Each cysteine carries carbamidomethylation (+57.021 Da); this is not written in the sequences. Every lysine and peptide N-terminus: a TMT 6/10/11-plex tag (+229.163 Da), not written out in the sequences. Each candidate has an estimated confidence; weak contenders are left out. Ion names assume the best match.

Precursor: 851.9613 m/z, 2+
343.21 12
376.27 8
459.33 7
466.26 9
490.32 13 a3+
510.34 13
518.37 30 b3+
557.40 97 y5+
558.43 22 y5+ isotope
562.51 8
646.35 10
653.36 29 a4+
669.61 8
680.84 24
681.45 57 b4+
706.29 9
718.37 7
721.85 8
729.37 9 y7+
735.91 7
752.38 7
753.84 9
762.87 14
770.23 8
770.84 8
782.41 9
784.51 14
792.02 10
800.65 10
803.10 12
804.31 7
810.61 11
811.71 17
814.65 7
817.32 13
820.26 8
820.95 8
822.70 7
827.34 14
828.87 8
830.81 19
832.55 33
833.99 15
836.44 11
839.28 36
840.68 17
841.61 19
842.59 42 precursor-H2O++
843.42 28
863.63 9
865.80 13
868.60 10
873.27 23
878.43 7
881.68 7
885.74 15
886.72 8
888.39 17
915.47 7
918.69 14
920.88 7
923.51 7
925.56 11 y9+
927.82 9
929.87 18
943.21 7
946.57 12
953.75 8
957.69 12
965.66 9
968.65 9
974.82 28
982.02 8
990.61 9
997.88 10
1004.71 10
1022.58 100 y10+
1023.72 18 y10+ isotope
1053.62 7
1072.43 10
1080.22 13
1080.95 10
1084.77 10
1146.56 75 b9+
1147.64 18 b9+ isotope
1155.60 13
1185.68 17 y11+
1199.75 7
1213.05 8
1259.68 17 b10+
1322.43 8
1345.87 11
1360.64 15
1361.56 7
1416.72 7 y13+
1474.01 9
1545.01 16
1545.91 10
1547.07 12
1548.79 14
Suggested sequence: GACYPPVGDLLVGR
Assignment confidence: 0.99
Formula: C73[13C]4H124N19[15N]O21S
Monoisotopic mass: 1701.9075 Da
Precursor mass error: +0.3 ppm
Matched intensity: 36%
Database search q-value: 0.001
Organism: Homo sapiens
Order not fixed by the main ion series: A2-C3, P6-V7, G8-D9, L11-R14

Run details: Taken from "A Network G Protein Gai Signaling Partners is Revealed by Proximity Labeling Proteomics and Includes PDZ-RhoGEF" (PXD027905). The sample was obtained from Homo sapiens. The proteins were cleaved with trypsin. Instrument: Orbitrap Fusion; fragmentation: CID. Fragments were measured at unit resolution, so match them within 0.5 m/z.